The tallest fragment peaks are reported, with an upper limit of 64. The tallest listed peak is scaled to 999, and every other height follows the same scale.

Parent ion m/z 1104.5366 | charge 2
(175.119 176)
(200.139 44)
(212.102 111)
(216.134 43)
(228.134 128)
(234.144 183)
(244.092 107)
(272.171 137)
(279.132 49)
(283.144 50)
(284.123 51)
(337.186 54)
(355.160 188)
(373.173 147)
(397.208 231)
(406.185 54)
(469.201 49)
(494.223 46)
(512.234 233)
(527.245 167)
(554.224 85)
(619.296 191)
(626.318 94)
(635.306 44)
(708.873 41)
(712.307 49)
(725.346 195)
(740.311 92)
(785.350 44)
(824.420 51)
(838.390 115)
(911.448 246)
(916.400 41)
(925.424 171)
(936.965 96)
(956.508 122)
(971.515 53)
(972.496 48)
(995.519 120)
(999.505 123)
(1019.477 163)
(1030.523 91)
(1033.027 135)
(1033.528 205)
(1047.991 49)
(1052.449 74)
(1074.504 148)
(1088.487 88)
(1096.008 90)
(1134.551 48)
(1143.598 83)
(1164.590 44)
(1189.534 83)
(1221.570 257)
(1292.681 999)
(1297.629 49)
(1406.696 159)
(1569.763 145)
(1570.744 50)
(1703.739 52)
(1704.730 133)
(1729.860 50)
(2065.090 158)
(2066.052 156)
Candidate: LGPNEQYK[Carbamidomethyl]FYSVNVDYSK (confidence 90%)
Error: +2.3 ppm
Share of listed intensity explained: 31%
Bond coverage: 12 of 17
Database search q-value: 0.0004
Species: Mus musculus
Order taken from the database: P3-Q6, N13-V14, S17-K18
Matched peaks: 234.144 y2 | 397.208 y3 | 512.234 y4 | 725.346 y6 | 824.420 y7 | 911.448 y8 | 1074.504 y9 | 1221.570 y10 | 1406.696 y11 | 1569.763 y12 | 1019.477 y16++ | 1047.991 y17++ | 1134.551 b9 | 1297.629 b10 | 216.134 y2-H2O | 494.223 b5-NH3 | 785.350 b7-NH3 | 1096.008 p-NH3++ | 469.201 internal PNEQ

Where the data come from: The sample was sourced from Mus musculus. The sample: genotype: wild type. Digest: trypsin. Fragment spectra were generated by HCD and measured on Q Exactive Plus.